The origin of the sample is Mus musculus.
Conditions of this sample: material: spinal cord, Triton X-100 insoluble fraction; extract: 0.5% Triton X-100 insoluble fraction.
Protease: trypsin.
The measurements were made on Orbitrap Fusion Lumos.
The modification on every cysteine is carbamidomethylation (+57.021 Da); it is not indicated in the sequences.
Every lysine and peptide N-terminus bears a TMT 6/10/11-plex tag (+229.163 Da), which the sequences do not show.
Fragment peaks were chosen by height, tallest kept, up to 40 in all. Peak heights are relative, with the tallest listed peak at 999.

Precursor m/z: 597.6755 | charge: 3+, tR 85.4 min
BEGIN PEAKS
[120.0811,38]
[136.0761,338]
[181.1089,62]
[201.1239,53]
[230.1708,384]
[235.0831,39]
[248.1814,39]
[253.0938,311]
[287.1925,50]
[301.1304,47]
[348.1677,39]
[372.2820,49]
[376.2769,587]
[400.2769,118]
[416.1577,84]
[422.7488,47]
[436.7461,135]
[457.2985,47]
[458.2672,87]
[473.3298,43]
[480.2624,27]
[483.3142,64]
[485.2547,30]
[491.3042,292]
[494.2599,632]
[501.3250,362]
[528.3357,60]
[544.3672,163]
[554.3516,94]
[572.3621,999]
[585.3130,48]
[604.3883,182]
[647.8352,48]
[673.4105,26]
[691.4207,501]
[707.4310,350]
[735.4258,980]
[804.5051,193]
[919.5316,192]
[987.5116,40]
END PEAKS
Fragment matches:
  136.0761 immonium Y
  201.1239 internal IS
  230.1708 intact tag
  253.0938 internal HD
  287.1925 b1
  301.1304 internal YH
  372.2820 a2
  376.2769 y1
  400.2769 b2
  416.1577 internal YHD
  436.7461 b6 2+
  473.3298 a3
  483.3142 b3-H2O
  485.2547 b7-H2O 2+
  491.3042 y2
  494.2599 b7 2+
  501.3250 b3
  544.3672 a4
  554.3516 b4-H2O
  572.3621 b4
  585.3130 b9-H2O 2+
  604.3883 y3
  673.4105 y4-H2O
  691.4207 y4
  707.4310 a5
  735.4258 b5
  804.5051 y5
  919.5316 y6
  987.5116 b7
First choice: GLTAYHDISLDK (secure)
PTMs: only the fixed ones
Elemental formula: C75[13C]8H133N17[15N]2O24
Error: +3.7 ppm
Intensity explained: 93%
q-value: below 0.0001
Organism: Mus musculus
Residues the ladder does not order: none